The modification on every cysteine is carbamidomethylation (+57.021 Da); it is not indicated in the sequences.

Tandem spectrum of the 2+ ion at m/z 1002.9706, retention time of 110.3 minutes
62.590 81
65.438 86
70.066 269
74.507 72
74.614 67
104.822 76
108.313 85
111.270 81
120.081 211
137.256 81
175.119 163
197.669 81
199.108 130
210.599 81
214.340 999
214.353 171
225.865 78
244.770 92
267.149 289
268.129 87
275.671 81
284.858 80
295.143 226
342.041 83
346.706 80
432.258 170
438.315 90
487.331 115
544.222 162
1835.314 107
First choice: FFPTSEEFESPFQTGVR
Reliability: about even, 60%
Runners-up: anything else [about even, 40%]
Observed mass: 2003.927 Da
Fragment matches: y1 = 175.12, y4 = 432.26, b2 = 295.14, a2 = 267.15, int PTSEE = 544.22, Imm-P = 70.07, Imm-F = 120.08

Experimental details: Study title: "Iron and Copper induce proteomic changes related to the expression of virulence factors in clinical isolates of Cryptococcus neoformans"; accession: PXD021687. Sample source (organism): Cryptococcus neoformans VNI. Experimental condition: strain: clinical isolate 2807 (VNI); material: cytoplasmic protein extract of yeast cells; medium: minimal medium. Protease: trypsin. Data were collected on Q Exactive HF.